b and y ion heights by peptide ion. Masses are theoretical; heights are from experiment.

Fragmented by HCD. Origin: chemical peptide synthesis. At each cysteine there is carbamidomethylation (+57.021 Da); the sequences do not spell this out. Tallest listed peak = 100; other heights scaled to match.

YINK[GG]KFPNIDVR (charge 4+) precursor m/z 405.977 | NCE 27
175.119 20 <y1>
251.653 5 <y4²⁺>
274.187 100 <y2>
277.155 17 <b2>
357.201 8 <y6²⁺>
389.214 86 <y3>
391.198 2 <b3>
410.903 3 <y9³⁺>
448.918 7 <y10³⁺>
454.753 4 <b6²⁺>
494.782 9 <y8²⁺>
502.298 17 <y4>
503.279 15 <b7²⁺>
560.301 9 <b8²⁺>
615.851 9 <y9²⁺>
616.341 10 <y5>
633.336 4 <b4>
672.873 3 <y10²⁺>
713.394 14 <y6>
729.415 7 <y11²⁺>
860.462 7 <y7>
908.499 5 <b6>

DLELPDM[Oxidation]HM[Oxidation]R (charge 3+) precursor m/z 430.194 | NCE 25
175.119 4 <y1>
229.118 24 <b2>
303.628 6 <y4²⁺>
322.154 3 <y2>
358.161 9 <b3>
361.141 2 <y5²⁺>
409.668 100 <y6²⁺>
459.213 3 <y3>
466.210 26 <y7²⁺>
530.731 18 <y8²⁺>
606.249 3 <y4>
721.276 3 <y5>
818.328 15 <y6>

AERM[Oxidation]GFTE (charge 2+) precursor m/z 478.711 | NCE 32
148.060 100 <y1>
201.087 13 <b2>
249.108 81 <y2>
357.188 14 <b3>
396.177 5 <y3>
405.184 13 <b7²⁺>
504.223 8 <b4>
561.245 31 <b5>
708.313 75 <b6>
756.334 10 <y6>
809.361 24 <b7>